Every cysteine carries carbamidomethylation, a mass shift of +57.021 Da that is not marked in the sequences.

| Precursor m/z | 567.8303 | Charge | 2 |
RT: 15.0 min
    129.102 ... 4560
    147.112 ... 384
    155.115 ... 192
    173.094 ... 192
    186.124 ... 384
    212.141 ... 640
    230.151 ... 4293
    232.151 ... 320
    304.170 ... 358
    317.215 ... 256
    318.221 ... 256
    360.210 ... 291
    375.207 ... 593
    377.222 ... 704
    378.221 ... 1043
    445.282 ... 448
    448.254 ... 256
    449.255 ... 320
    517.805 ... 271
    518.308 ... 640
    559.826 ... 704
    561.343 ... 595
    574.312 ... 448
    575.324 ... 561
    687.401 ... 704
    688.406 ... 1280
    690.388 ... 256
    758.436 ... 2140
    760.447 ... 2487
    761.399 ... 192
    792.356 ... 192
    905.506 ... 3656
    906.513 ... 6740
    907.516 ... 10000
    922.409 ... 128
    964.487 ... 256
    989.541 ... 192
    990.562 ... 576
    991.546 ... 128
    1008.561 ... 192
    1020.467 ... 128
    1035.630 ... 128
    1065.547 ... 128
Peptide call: TKFALEQGLK (prob. 0.99)
PTMs: none
Fragment matches: 129.102 y_1-H2O; 147.112 y_1; 212.141 b_2-H2O; 230.151 b_2; 317.215 y_3; 377.222 b_3; 445.282 y_4; 448.254 b_4; 561.343 b_5; 574.312 y_5; 687.401 y_6; 690.388 b_6; 758.436 y_7; 905.506 y_8

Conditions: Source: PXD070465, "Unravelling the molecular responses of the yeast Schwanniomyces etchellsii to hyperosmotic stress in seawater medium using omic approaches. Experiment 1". Experimental condition: organism: Schwanniomyces etchellsii; strain: CECT 11406; material: yeast cells. Proteolysis: trypsin. MS instrument: TripleTOF 6600+.